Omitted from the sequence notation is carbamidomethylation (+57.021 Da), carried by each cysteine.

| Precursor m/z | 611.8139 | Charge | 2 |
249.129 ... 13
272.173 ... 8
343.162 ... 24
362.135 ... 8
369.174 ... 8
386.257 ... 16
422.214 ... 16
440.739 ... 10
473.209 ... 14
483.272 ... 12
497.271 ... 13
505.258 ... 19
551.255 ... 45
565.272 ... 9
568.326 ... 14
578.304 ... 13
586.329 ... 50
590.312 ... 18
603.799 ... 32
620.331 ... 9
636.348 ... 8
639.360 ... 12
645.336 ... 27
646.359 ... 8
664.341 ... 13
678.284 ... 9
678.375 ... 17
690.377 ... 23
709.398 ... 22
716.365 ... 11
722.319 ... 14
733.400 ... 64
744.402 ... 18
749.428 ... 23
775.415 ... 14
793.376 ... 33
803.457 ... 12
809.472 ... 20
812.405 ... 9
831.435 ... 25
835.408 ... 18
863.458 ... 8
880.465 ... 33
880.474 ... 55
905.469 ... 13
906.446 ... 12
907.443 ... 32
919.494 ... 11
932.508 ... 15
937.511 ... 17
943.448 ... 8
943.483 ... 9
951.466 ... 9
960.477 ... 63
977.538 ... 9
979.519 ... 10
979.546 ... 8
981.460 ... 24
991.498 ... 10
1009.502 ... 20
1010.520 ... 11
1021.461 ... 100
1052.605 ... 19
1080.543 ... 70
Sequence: [Carbamyl]-VAEFFGKEPR
Confidence: 75%
Neutral mass: 1221.613 Da
Annotation:
mz,ion
272.173,y2
343.162,b3
440.739,y7++
505.258,y8++
568.326,y5-H2O
586.329,y5
716.365,y6-NH3
733.400,y6
863.458,y7-NH3
880.465,y7
951.466,b8
991.498,y8-H2O
1009.502,y8
1080.543,y9

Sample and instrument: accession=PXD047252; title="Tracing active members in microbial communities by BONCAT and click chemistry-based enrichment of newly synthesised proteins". The study's record names Saccharomyces cerevisiae and Escherichia coli str. K-12 substr. W3110. Proteins were proteolysed with trypsin. The peptides were measured on Bruker Daltonics timsTOF series.